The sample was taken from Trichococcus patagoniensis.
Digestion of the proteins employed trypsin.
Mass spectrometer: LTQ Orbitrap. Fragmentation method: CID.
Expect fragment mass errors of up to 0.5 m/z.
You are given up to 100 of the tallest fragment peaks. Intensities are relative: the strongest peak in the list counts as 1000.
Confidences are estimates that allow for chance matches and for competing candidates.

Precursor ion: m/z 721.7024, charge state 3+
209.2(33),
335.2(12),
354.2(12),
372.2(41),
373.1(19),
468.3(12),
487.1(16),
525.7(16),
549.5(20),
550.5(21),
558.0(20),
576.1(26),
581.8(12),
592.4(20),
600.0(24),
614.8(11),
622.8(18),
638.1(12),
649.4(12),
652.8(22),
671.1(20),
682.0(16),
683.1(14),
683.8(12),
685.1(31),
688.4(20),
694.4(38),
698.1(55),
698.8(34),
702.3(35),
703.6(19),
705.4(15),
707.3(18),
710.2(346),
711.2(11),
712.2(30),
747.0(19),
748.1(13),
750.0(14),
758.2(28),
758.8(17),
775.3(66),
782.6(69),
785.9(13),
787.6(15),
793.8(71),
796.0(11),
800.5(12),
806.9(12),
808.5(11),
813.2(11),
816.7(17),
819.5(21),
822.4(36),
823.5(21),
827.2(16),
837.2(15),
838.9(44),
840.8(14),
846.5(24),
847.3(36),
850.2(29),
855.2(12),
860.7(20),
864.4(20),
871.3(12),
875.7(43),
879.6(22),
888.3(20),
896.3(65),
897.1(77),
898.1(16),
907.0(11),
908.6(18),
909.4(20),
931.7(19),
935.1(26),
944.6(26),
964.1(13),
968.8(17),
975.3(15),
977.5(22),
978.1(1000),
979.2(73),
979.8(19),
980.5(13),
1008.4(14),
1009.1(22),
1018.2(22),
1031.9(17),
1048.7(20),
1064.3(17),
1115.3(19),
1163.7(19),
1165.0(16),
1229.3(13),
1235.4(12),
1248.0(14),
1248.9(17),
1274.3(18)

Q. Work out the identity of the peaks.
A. 209.2 = b(2), 372.2 = b(3), 782.6 = y(14)++, 822.4 = y(7), 823.5 = y(7) isotope, 838.9 = y(15)++, 978.1 = y(17)++, 1009.1 = b(18)++

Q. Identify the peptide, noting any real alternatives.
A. AHYDIAESLDILDFERGAK, probability 99%

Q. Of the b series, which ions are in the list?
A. b2, b3 and b18.

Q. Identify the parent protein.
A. Serine--tRNA ligase (serS, A0A2T5IIC9), residues 139 to 157.